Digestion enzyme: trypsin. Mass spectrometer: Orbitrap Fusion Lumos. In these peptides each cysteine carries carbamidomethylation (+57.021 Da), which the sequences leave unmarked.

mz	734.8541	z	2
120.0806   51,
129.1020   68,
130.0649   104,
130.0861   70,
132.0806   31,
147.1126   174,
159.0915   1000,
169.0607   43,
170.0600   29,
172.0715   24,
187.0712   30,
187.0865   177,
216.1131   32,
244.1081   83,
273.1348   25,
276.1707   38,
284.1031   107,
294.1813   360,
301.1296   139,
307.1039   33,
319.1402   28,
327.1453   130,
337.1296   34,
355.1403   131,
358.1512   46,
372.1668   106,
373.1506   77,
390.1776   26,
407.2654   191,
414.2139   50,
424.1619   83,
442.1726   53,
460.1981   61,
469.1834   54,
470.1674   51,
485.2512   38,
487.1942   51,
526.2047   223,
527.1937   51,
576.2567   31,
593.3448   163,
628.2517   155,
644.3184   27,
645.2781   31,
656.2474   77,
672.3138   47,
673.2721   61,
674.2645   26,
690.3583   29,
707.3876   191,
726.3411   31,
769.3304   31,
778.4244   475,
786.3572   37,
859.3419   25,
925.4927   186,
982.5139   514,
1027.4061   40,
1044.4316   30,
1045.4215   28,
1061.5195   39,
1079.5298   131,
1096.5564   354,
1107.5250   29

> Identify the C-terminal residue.
K (lysine).

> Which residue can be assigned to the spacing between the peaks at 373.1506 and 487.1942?
The two peaks differ by 114.0436; this matches asparagine (N), residue mass 114.0429.

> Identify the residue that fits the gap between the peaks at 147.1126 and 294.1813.
The spacing comes out at 147.0687. That corresponds to phenylalanine (F), residue mass 147.0684.

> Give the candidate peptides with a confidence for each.
EGWNGFANWLFK
Match confidence: 99%
Other candidates: none in contention

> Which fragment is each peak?
147.1126 → y1 +K
294.1813 → y2 +F
407.2654 → y3 +L
593.3448 → y4 +W
707.3876 → y5 +N
778.4244 → y6 +A
925.4927 → y7 +F
982.5139 → y8 +G
1096.5564 → y9 +N
187.0712 → b2 +EG
373.1506 → b3 +W
487.1942 → b4 +N
129.1020 → y1-H2O
130.0861 → y1-NH3
276.1707 → y2-H2O
690.3583 → y5-NH3
1079.5298 → y9-NH3
169.0607 → b2-H2O
355.1403 → b3-H2O
469.1834 → b4-H2O
470.1674 → b4-NH3
526.2047 → b5-H2O
527.1937 → b5-NH3
673.2721 → b6-H2O
859.3419 → b8-NH3
1044.4316 → b9-H2O
1045.4215 → b9-NH3
726.3411 → precursor-NH3(2+)
172.0715 → internal NG
216.1131 → internal GW-CO
244.1081 → internal GW
273.1348 → internal WN-CO
301.1296 → internal WN
319.1402 → internal NGF
358.1512 → internal GWN
372.1668 → internal ANW
390.1776 → internal NGFA
414.2139 → internal NWL
485.2512 → internal ANWL
120.0806 → imm(F)
159.0915 → imm(W)

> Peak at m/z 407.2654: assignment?
The m/z 407.2654 peak is y3, meaning the last 3 residues (LFK), charge 1+.

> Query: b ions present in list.
b2, b3 and b4.

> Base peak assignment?
Peak m/z 159.0915 -> imm(W): the immonium ion of tryptophan.